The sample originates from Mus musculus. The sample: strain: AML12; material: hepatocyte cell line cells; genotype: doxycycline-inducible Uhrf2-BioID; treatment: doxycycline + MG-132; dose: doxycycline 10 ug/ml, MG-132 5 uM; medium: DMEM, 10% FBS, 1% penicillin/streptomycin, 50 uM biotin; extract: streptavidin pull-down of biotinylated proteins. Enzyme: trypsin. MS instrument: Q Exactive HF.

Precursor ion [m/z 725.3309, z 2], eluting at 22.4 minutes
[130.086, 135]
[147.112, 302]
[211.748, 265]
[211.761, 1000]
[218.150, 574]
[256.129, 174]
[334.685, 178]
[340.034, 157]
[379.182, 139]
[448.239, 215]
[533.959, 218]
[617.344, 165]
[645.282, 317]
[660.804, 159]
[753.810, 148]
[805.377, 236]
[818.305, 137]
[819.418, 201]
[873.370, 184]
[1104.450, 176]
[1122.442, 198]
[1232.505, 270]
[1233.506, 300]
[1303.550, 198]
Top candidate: ERTEEPMETEAK, probability 0.99
Mods: none; Theoretical neutral mass: 1448.6453 Da; Backbone bonds with an ion: 6 of 11; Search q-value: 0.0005; Order not fixed by the main ion series: R2-E5, P6-M7, T9-E10
Peak annotations: y1-NH3 130.086, y1 147.112, y2 218.150, y4 448.239, b5 645.282, y11^2 660.804, y7 805.377, b7 873.370, b10 1232.505, b10+i 1233.506, b11 1303.550